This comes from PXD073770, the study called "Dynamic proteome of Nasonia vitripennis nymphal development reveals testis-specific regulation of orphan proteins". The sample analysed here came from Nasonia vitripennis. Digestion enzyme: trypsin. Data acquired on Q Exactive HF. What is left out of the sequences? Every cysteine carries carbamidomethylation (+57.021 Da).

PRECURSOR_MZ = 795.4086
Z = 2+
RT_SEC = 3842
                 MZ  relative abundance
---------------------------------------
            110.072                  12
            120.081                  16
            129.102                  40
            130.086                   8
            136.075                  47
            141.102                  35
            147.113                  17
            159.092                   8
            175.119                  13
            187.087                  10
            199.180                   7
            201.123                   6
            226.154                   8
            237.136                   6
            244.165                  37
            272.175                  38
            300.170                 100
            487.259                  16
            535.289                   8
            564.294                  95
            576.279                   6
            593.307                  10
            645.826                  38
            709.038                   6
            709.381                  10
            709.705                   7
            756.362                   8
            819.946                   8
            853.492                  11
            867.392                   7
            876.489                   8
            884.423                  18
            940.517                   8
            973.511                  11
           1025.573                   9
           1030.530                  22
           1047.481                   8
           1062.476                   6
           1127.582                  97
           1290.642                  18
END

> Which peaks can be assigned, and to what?
300.170: b2
1127.582: y10
564.294: y10++
136.075: imm(Y)
129.102: y1-H2O
645.826: y11++
272.175: a2
244.165: y2
1030.530: y9
1290.642: y11
147.113: y1
487.259: y8++
973.511: y8
593.307: PGPQNV internal
130.086: y1-NH3
226.154: y2-H2O
159.092: imm(W)
535.289: y4

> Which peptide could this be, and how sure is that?
IWYPGPQNVYQPK (confidence 99%)

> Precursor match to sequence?
Calculated m/z: 795.4092; error: -0.7 ppm.